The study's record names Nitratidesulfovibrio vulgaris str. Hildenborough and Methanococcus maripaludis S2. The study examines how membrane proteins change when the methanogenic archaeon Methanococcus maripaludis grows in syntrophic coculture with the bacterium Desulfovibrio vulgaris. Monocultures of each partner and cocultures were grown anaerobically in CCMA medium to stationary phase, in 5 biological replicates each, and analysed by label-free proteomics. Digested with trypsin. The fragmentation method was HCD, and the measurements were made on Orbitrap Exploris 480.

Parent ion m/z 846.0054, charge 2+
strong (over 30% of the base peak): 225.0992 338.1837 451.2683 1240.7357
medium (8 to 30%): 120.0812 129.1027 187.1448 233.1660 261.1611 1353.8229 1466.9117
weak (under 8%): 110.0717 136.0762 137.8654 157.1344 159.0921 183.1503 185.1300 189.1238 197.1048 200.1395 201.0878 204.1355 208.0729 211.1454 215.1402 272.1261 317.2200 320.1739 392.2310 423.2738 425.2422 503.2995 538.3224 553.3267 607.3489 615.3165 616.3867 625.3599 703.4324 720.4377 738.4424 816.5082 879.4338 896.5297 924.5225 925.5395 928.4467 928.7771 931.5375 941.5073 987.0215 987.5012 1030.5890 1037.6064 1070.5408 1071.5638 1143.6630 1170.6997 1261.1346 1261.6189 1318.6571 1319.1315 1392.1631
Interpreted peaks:
m/z 204.1355: y2
m/z 317.2200: y3
m/z 503.2995: y4
m/z 616.3867: y5
m/z 816.5082: y7
m/z 931.5375: y8
m/z 1030.5890: y9
m/z 1240.7357: y11
m/z 1353.8229: y12
m/z 1466.9117: y13
m/z 225.0992: b2
m/z 338.1837: b3
m/z 451.2683: b4
m/z 129.1027: y1-18
m/z 320.1739: b3-18
m/z 1170.6997: b11-18
m/z 197.1048: a2
m/z 423.2738: a4
m/z 183.1503: int. IP-28
m/z 211.1454: int. IP
m/z 425.2422: int. PLVD
m/z 538.3224: int. PLVDL
m/z 625.3599: int. PLVDLS
m/z 110.0717: imm H
m/z 159.0921: imm W
Proposed peptide: SHIIPLVDLSLWLGK - 99%
Formula: C81H131N19O20
Monoisotopic mass: 1689.9818 Da
Share of listed intensity explained: 67%
Backbone bonds with an ion: 10 of 14
Protein match: Chemotaxis protein CheV (cheV-1, Q72G07)
Location: 73-87
Neutral mass: 1689.996 Da